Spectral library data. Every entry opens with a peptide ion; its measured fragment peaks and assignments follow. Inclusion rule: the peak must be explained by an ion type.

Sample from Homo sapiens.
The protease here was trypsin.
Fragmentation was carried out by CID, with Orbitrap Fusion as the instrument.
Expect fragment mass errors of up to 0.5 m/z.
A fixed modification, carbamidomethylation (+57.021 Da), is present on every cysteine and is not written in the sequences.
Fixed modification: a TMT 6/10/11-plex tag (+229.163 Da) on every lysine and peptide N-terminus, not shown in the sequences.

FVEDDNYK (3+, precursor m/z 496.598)
327.40(34) <y3^2>; 376.31(100) <y1>; 475.16(32) <b6^2>
476.48(34) <b2>; 490.71(19) <precursor-H2O^3>; 539.47(33) <y2>
605.29(27) <b3>; 606.34(6) <b3 13C>; 636.51(16) <y3-NH3>
653.39(8) <y3>; 720.28(12) <b4>
Assignment confidence: 99%